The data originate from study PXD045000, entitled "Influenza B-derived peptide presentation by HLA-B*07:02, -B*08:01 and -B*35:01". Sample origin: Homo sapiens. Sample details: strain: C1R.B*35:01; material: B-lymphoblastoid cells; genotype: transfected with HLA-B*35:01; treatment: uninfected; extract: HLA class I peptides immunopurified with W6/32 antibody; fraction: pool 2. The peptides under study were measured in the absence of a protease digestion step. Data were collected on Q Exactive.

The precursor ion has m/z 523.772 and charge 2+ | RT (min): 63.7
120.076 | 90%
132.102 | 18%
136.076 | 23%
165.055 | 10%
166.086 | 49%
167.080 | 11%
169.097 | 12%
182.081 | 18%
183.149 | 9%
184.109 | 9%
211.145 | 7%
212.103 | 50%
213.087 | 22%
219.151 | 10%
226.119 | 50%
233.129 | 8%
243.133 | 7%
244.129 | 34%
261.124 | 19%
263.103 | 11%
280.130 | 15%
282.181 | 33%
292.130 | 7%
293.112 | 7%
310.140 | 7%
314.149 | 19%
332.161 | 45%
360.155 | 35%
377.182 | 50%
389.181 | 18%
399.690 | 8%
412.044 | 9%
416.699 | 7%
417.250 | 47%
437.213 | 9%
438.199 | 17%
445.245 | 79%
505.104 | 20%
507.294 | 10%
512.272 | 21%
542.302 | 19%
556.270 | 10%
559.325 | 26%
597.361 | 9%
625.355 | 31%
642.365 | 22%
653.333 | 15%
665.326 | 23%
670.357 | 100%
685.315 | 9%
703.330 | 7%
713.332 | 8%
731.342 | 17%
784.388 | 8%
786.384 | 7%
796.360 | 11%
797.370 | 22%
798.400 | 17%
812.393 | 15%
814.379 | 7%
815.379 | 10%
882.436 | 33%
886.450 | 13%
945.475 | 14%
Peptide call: YPALPQPNF
Assignment confidence: almost certain, 99%
Also possible: none close
PTMs: none; Calculated monoisotopic mass: 1045.5233 Da; Explained intensity: 44%; Cleavages seen: 7 of 8; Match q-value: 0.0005; Protein match: Trimethyllysine dioxygenase, mitochondrial (TMLHE, Q9NVH6); Neutral mass: 1045.529 Da
Interpreted peaks: immonium Y 136.076 | y1 166.086 | a2 233.129 | b2 261.124 | y2-NH3 263.103 | y2 280.130 | int PAL 282.181 | b3-H2O 314.149 | b3 332.161 | y3-NH3 360.155 | y3 377.182 | a4 417.250 | int PQPN 437.213 | b4 445.245 | int PALPQ 507.294 | b5 542.302 | a6 642.365 | b6-NH3 653.333 | b6 670.357